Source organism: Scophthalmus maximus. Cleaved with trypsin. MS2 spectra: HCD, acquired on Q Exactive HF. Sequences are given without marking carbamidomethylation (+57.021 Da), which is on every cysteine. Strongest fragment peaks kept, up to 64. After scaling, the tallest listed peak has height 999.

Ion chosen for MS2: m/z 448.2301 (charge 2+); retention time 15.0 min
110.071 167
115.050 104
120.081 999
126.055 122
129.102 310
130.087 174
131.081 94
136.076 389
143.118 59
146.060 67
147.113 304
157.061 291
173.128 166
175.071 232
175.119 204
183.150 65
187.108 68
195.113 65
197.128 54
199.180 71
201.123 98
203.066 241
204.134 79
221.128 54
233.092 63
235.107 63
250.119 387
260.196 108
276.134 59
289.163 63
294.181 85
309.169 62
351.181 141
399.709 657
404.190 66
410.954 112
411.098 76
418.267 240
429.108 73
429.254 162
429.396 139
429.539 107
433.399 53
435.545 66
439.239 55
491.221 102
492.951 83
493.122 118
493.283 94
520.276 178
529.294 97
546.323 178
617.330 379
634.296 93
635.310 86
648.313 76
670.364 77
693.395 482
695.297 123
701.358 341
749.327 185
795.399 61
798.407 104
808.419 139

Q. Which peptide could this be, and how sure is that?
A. SDFQSALK - 0.99

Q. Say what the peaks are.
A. 147.113 y1+ | 260.196 y2+ | 418.267 y4+ | 546.323 y5+ | 693.395 y6+ | 808.419 y7+ | 203.066 b2+ | 129.102 y1-H2O+ | 130.087 y1-NH3+ | 201.123 y4-NH3++ | 529.294 y5-NH3+ | 175.071 a2+ | 120.081 Imm-F

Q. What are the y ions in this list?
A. y1, y2, y4, y5, y6 and y7.

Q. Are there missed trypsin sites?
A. No missed cleavages.

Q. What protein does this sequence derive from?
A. Protein PALS1 (SMAX5B_007636, A0A2U9CLZ4), residues 123 to 130; the same sequence is also encoded elsewhere (other genes: 2).

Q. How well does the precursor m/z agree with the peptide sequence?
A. The calculated m/z equals 448.2296; accordingly, the error equals +1.1 ppm.